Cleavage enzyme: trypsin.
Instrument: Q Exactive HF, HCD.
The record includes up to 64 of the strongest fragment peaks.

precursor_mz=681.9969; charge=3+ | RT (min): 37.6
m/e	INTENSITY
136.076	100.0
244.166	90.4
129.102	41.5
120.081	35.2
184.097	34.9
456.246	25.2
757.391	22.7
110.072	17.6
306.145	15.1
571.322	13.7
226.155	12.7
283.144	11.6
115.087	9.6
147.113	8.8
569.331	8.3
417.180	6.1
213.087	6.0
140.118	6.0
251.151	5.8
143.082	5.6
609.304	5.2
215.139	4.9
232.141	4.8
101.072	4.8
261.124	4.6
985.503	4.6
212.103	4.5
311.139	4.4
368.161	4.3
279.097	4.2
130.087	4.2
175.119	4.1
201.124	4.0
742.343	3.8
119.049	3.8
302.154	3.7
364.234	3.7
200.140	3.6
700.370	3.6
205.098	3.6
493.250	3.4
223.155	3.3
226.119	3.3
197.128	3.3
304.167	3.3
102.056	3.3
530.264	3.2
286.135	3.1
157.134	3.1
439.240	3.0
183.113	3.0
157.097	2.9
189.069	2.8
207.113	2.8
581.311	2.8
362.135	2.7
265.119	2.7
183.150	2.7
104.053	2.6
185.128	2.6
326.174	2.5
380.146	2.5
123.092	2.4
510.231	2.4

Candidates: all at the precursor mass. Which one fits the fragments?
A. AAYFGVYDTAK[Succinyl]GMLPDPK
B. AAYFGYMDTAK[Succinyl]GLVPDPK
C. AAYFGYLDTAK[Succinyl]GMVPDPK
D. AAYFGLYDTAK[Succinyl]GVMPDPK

Selected: A, AAYFGVYDTAK[Succinyl]GMLPDPK.

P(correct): 99%
Peaks accounted for: immonium Y at 136.076, y2+ at 244.166, y1-H2O+ at 129.102, immonium F at 120.081, y4+ at 456.246, y7+ at 757.391, b3+ at 306.145, y2-H2O+ at 226.155, YF-CO internal at 283.144, a2+ at 115.087, y1+ at 147.113, y5+ at 569.331, K[Succinyl]GM internal at 417.180, PD internal at 213.087, b2+ at 143.082, b6+ at 609.304, y8+ at 985.503, YF internal at 311.139, YFG internal at 368.161, YD internal at 279.097, y1-NH3+ at 130.087, GML internal at 302.154, y6+ at 700.370, FG internal at 205.098, y8++ at 493.250, FGV internal at 304.167, K[Succinyl]GML internal at 530.264, GV internal at 157.097, GM internal at 189.069, a6+ at 581.311, YDT-H2O internal at 362.135, immonium M at 104.053, YDT internal at 380.146, b5+ at 510.231